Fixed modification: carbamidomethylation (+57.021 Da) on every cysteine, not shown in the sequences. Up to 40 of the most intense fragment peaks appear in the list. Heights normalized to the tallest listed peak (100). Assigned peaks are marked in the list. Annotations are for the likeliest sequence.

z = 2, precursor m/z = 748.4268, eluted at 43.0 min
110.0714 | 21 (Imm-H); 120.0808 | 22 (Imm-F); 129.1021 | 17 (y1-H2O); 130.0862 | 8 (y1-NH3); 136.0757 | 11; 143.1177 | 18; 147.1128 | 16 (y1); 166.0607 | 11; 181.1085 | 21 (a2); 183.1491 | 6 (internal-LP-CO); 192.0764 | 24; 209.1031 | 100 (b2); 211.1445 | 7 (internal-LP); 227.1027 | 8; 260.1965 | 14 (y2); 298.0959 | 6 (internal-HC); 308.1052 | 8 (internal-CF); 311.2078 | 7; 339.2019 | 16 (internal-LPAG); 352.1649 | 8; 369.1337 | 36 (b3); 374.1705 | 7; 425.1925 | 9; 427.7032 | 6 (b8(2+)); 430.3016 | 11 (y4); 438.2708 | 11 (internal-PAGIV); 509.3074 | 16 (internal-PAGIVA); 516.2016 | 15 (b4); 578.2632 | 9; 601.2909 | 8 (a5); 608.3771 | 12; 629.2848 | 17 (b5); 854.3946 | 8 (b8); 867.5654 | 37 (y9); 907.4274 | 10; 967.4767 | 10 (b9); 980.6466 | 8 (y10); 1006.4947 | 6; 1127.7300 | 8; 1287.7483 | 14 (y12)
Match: AHCFLPAGIVAVLK, 99%
Theoretical neutral mass: 1494.8381 Da
Explained intensity: 75%
Protein: Protein ecdysoneless homolog (ECD, O95905)
Residues: 209-222
Neutral mass: 1494.839 Da
Stretches of unproven order: A1-H2, P6-G8, A11-V12

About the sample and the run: The sample was taken from Homo sapiens. Fragmentation by HCD.